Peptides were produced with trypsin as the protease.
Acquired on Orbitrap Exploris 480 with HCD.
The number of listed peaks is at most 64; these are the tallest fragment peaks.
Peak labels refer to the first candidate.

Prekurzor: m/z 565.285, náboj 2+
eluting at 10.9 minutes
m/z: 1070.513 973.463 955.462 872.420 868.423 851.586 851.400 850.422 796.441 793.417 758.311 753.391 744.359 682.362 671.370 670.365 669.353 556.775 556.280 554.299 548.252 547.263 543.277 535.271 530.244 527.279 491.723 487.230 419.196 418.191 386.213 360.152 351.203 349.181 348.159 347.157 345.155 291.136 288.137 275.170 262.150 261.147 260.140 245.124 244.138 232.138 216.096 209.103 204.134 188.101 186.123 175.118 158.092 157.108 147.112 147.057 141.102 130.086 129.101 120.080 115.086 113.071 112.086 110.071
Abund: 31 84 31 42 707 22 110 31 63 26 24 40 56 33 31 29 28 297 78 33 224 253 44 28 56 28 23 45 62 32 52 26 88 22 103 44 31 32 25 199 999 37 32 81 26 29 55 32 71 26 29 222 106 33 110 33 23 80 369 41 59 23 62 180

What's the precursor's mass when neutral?
M = (m/z − 1.00728) × 2 = 1128.555 Da.

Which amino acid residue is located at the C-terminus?
Arginine, R.

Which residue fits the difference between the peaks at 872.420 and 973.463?
Gap of 101.043 observed, consistent with residue mass 101.048 for threonine (T).

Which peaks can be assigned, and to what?
112.086 (R-NH3 immonium) | 157.108 (y1-H2O) | 158.092 (y1-NH3) | 175.118 (y1) | 244.138 (y2-H2O) | 245.124 (y2-NH3) | 262.150 (y2) | 360.152 (y3-NH3) | 386.213 (b4) | 487.230 (y10(2+)) | 554.299 (b6) | 556.280 (precursor-H2O(2+)) | 556.775 (precursor-NH3(2+)) | 682.362 (b7) | 744.359 (y7) | 753.391 (b8) | 850.422 (b9-H2O) | 851.400 (b9-NH3) | 868.423 (b9) | 872.420 (y9) | 955.462 (b10) | 973.463 (y10)

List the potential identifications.
RTGAPAQADSR, almost certain

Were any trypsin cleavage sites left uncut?
It contains 1, located after R1.

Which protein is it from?
Transcription factor BTF3 (BTF3, P20290), residues 3 to 13.